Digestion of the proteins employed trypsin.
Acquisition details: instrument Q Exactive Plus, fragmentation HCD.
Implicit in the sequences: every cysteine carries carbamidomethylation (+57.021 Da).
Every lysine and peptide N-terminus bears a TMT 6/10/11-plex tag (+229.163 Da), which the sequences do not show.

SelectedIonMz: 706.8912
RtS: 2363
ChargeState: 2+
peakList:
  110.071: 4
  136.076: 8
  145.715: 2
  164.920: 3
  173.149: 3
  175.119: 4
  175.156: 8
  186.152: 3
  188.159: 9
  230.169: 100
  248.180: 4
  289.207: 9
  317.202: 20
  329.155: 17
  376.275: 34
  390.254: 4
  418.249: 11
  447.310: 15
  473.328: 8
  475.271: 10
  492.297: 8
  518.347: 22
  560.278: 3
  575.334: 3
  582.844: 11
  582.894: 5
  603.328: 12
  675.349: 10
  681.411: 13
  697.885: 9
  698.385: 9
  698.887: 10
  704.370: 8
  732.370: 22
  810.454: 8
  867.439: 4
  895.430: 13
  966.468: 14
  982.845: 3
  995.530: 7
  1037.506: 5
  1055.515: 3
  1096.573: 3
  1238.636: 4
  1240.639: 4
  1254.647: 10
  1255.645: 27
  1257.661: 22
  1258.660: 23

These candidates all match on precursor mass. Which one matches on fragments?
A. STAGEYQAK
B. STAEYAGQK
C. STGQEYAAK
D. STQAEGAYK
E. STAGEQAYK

Answer: C, STGQEYAAK.

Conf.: very high
Ions assigned:
immonium Y: 136.076
intact tag: 230.169
a1: 289.207
b1: 317.202
y1: 376.275
a2: 390.254
b2: 418.249
y2: 447.310
b3: 475.271
y3: 518.347
a4: 575.334
b4: 603.328
y4: 681.411
precursor-H2O^2: 697.885
precursor-NH3^2: 698.385
precursor-NH3^2 isotope: 698.887
a5: 704.370
b5: 732.370
y5: 810.454
a6: 867.439
b6: 895.430
b7: 966.468
y7: 995.530
b8: 1037.506
y8: 1096.573